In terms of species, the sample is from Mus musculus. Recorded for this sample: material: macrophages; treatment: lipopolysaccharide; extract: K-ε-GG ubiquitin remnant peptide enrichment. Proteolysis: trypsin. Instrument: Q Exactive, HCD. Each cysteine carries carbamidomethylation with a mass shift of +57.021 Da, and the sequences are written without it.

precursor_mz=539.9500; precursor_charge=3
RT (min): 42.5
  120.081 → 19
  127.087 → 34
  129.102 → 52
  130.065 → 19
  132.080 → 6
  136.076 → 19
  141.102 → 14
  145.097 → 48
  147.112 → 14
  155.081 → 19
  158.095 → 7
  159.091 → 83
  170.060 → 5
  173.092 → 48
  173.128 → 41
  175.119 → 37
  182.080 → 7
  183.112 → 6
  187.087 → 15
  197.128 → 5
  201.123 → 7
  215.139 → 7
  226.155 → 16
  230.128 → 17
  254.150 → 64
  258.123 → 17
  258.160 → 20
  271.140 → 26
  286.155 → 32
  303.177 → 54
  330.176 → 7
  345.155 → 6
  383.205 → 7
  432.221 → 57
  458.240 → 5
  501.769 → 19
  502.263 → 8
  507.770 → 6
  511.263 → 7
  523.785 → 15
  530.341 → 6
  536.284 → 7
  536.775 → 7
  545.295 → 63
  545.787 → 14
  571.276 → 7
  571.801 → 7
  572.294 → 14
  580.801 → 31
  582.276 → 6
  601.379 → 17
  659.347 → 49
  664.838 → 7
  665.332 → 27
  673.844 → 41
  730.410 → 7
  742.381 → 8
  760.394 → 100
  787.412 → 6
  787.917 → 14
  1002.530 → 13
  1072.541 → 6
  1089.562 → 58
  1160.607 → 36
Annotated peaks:
175.119,y1
303.177,y2
432.221,y3
659.347,y5
330.176,y5²⁺
760.394,y6
1002.530,y7
501.769,y7²⁺
1089.562,y8
1160.607,y9
580.801,y9²⁺
673.844,y10²⁺
173.092,b2
458.240,b4
158.095,y1-NH3
286.155,y2-NH3
742.381,y6-H2O
1072.541,y8-NH3
536.284,y8-H2O²⁺
536.775,y8-NH3²⁺
571.801,y9-H2O²⁺
572.294,y9-NH3²⁺
664.838,y10-H2O²⁺
665.332,y10-NH3²⁺
155.081,b2-H2O
254.150,b3-H2O
511.263,b5-H2O
145.097,a2
173.128,int. TV-CO
183.112,int. TV-H2O
201.123,int. TV
230.128,int. WA-CO
258.123,int. WA
345.155,int. WAS
502.263,int. ASK[+114.0429]T
159.091,immonium W
Proposed sequence: ATVWASK[+114.0429]TNLEQR (0.99)
Mods: a diglycine remnant of ubiquitin on K7; Formula: C69H112N22O23; Precursor mass error: +0.7 ppm; Backbone bonds with an ion: 10 of 12; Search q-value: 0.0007; Precursor neutral mass: 1616.828 Da; Cleavage: one end was not made by the enzyme; Order not fixed by the main ion series: A1-T2, N9-L10